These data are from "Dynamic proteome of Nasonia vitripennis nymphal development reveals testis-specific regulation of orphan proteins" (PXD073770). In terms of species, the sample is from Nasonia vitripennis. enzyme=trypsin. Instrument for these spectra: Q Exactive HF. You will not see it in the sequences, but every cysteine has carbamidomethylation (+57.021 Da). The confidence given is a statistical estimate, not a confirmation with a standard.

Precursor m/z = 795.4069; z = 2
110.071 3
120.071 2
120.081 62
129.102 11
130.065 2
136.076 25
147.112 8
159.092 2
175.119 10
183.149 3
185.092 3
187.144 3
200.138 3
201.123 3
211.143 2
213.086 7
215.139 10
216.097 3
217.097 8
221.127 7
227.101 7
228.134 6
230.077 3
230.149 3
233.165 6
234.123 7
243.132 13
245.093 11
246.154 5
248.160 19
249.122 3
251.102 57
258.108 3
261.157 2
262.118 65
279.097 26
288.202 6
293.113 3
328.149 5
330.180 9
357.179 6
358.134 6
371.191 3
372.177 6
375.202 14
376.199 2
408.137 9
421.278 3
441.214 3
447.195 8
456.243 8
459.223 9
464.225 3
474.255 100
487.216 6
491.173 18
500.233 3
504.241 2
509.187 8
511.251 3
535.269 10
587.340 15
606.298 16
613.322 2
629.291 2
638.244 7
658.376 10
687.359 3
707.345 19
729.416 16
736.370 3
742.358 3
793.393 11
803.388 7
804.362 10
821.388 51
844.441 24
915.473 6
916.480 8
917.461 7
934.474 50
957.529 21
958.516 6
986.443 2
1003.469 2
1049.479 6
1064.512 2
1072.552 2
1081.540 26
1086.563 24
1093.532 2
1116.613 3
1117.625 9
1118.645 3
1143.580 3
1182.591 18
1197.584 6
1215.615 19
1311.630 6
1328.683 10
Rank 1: FNLEELDAALPETK
Posterior probability: 0.99
Elemental formula: C71H112N16O25; Calculated monoisotopic mass: 1588.7985 Da; Matched intensity: 48%; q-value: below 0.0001; Protein's organism: Nasonia vitripennis; Measured neutral mass: 1588.799 Da
Fragment matches:
- y4+, 474.255
- b2+, 262.118
- imm(F), 120.081
- y8+, 844.441
- y10+, 1086.563
- y9+, 957.529
- y11+, 1215.615
- y2+, 248.160
- y7+, 729.416
- y5+, 587.340
- b3+, 375.202
- internal-LE, 243.132
- y1-H2O+, 129.102
- b2-NH3+, 245.093
- y10-NH3++, 535.269
- y6+, 658.376
- y12+, 1328.683
- internal-LE-CO, 215.139
- y1+, 147.112
- y4-H2O+, 456.243
- a2+, 234.123
- internal-PE, 227.101
- b4-NH3+, 487.216
- internal-NL, 228.134
- internal-NLE, 357.179
- internal-LEE, 372.177
- internal-PET, 328.149
- internal-NL-CO, 200.138
- internal-LDAA, 371.191
- y2-H2O+, 230.149
- internal-LP-CO, 183.149
- internal-DAA, 258.108
- b9+, 1003.469
- internal-LP, 211.143
- b4+, 504.241
- b9-NH3+, 986.443